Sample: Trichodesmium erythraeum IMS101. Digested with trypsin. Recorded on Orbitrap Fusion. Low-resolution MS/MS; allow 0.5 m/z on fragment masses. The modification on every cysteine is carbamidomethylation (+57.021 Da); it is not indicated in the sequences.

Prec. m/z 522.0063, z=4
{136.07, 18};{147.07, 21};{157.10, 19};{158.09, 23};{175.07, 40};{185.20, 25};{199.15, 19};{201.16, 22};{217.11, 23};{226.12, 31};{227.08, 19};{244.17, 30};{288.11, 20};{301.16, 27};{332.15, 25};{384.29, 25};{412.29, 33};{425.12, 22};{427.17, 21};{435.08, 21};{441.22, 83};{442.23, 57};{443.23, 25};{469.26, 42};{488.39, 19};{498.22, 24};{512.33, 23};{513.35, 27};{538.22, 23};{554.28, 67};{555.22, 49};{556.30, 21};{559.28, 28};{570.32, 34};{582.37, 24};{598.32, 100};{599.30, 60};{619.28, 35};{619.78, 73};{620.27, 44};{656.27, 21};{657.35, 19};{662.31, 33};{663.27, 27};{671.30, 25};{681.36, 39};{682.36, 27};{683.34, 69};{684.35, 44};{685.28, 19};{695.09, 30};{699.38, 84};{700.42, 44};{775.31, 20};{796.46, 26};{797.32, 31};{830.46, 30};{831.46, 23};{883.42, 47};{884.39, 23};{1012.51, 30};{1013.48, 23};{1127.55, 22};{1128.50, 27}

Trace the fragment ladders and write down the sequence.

A precursor at m/z 522.0063 with charge 4+ means a neutral mass of 2083.996 Da.

y ladder from the C-terminus, baseline water + proton = 19.018:
y1 175.07: +156.05 = R
y3 441.22: +266.15 = maybe E + H; order not shown
y4 554.28: +113.06 = L/I
y5 683.34: +129.06 = E
y6 796.46: +113.12 = L/I
y7 883.42: +86.96 = S
y8 1012.51: +129.09 = E
y9 1127.55: +115.04 = D
Taking the last y ion from MH+ leaves 957.45 = a gap of unknown composition

The b-ion series, read from the N-terminus, with a start of 1.007 (one proton):
b ion 412.29: +411.28 = a gap of unknown composition
b ion 469.26: +56.97 = G
b ion 598.32: +129.06 = E
b ion 699.38: +101.06 = T
b ion 830.46: +131.08 = M

b 830.46 plus y 1127.55 differs from the neutral mass plus two protons by 128.00 = K/Q

Putting the steps together: [411.28 Da]GETM(K/Q)DESLEL[266.15 Da]R. This is not a full sequence. Mass does not tell L from I, so L stands for either.

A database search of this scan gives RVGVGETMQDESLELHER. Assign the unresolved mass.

RVGV weighs 411.259, for the gap of 411.28.
HE weighs 266.102, for the gap of 266.15.
Its calculated mass is 2083.996 Da, and the precursor gives 2083.996.

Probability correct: 99%
Identified fragments: 157.10 y1-H2O or b3^2, 158.09 y1-NH3, 175.07 y1, 384.29 a4, 412.29 b4, 441.22 y3, 469.26 b5, 554.28 y4, 598.32 b6, 681.36 b7-H2O, 683.34 y5, 699.38 b7, 700.42 b7 M+1, 796.46 y6, 830.46 b8, 883.42 y7, 884.39 y7 M+1, 1012.51 y8, 1013.48 y8 M+1, 1127.55 y9